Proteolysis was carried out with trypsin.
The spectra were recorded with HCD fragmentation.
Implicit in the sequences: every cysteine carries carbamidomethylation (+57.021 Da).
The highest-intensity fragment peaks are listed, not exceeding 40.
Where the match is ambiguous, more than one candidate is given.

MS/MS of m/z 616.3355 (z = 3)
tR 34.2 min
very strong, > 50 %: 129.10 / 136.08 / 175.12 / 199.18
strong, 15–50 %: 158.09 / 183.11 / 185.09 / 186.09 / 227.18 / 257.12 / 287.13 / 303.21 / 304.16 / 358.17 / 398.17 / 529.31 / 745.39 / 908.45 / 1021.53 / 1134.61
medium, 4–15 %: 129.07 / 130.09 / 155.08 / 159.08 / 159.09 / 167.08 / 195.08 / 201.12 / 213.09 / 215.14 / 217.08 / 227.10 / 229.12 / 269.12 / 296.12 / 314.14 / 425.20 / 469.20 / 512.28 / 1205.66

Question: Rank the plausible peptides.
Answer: LLETGQAIIYSEPEKR, probability 0.99

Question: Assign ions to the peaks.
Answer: 136.08 [imm. Y] | 158.09 [y1-NH3] | 159.08 [internal TG] | 175.12 [y1] | 186.09 [internal GQ] | 199.18 [a2] | 217.08 [internal SE] | 227.10 [internal EP] | 227.18 [b2] | 257.12 [internal GQA] | 269.12 [internal TGQ-H2O] | 287.13 [internal TGQ] | 296.12 [internal SEP-H2O] | 303.21 [y2] | 314.14 [internal SEP] | 358.17 [internal TGQA] | 512.28 [y4-NH3] | 529.31 [y4] | 745.39 [y6] | 908.45 [y7] | 1021.53 [y8] | 1134.61 [y9] | 1205.66 [y10]